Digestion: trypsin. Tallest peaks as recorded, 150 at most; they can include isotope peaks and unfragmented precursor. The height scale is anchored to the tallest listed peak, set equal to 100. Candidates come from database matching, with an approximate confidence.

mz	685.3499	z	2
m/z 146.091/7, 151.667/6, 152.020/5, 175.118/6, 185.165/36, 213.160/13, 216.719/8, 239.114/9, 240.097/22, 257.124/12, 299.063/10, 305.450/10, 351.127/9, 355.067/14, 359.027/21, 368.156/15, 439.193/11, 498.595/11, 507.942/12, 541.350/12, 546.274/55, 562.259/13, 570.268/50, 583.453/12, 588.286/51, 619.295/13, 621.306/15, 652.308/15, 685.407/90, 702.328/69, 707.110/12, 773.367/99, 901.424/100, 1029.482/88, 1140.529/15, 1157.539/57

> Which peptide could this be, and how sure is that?
* IVQQQANGGGGGQR, high

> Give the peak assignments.
y10 = 901.424, y9 = 773.367, y11 = 1029.482, y8 = 702.328, y12 = 1157.539, y7 = 588.286, a2 = 185.165, b2 = 213.160, QQ internal = 257.124, y1 = 175.118

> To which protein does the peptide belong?
Ribosome maturation factor (UIEF1, F4JN76), residues 212 to 225 (other genes whose proteins hold it: 5).

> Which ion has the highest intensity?
The m/z 901.424 peak is y10, meaning the last 10 residues (QANGGGGGQR), charge 1+.

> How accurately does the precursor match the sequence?
Theoretical m/z = 685.3502, thus error = -0.4 ppm.